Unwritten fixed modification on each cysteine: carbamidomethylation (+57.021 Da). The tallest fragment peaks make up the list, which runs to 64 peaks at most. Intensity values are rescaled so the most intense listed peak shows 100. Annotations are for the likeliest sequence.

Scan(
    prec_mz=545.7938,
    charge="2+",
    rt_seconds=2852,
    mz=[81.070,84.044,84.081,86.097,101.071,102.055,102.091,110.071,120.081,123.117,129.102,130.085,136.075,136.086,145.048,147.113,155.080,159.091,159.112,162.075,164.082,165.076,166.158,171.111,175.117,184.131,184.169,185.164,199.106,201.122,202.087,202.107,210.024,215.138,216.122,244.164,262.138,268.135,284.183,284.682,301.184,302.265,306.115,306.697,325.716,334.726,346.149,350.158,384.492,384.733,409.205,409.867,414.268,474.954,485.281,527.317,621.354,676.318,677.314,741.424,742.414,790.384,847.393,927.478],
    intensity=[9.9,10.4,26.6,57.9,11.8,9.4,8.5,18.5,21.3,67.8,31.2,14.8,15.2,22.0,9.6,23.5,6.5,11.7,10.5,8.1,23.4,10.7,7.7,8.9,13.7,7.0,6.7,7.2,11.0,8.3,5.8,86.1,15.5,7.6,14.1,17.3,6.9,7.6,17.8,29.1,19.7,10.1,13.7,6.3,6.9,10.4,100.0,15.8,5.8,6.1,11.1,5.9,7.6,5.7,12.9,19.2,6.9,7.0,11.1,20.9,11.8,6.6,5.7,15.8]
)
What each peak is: 84.081 = imm K-NH3, 86.097 = imm L/I, 110.071 = imm H, 129.102 = y1-H2O, 130.085 = y1-NH3, 136.086 = a1, 147.113 = y1, 159.091 = imm W, 164.082 = b1, 244.164 = y2, 301.184 = y3, 350.158 = b2, 414.268 = y4, 677.314 = b6, 741.424 = y8, 790.384 = b7
Candidate peptides:
  [+26.0157]-HWGGNVLGPK: 85%
Calculated mass: 1089.5720 Da; Neutral mass: 1089.573 Da; Stretches of unproven order: G3-V6

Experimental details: The material is from Mus musculus. The protease here was trypsin. Fragmentation by HCD; spectra measured on Q Exactive HF.